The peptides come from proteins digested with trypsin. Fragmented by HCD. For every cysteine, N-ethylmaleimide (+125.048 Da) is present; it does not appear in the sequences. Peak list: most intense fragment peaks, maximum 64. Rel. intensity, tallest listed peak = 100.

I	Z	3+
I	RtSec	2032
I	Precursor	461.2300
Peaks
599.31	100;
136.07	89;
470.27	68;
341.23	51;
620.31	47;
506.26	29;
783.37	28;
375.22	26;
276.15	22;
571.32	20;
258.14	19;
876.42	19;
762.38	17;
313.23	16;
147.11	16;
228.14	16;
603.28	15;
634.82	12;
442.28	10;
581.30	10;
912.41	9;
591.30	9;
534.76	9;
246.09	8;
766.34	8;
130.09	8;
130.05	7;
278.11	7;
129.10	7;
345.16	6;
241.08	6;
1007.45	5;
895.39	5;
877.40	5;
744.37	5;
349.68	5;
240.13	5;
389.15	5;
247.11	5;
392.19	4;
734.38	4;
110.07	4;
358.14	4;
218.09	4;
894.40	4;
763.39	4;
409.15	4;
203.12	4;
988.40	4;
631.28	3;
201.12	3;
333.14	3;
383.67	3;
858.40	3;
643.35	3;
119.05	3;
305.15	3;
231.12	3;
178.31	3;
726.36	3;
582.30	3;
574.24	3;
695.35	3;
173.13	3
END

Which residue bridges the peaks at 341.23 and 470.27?
The observed gap, 129.04, agrees with the residue mass of glutamate (E), 129.04.

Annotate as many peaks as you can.
147.11 → y1
276.15 → y2
375.22 → y3
506.26 → y4
620.31 → y5
783.37 → y6
392.19 → y6²⁺
912.41 → y7
228.14 → b2
341.23 → b3
470.27 → b4
599.31 → b5
762.38 → b6
876.42 → b7
1007.45 → b8
129.10 → y1-H2O
130.09 → y1-NH3
258.14 → y2-H2O
603.28 → y5-NH3
766.34 → y6-NH3
383.67 → y6-NH3²⁺
894.40 → y7-H2O
895.39 → y7-NH3
581.30 → b5-H2O
744.37 → b6-H2O
858.40 → b7-H2O
313.23 → a3
442.28 → a4
571.32 → a5
734.38 → a6
203.12 → MV-CO internal
218.09 → NM-CO internal
231.12 → MV internal
246.09 → NM internal
278.11 → YN internal
345.16 → NMV internal
409.15 → YNM internal
136.07 → immonium Y

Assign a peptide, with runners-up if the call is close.
RALEEYNMVEK, probability 0.99

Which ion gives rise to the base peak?
m/z 599.31, ion b5, the first 5 residues (RALEE), charge 1+.

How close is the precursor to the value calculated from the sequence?
By calculation the m/z is 461.2309, which means an error of -1.9 ppm.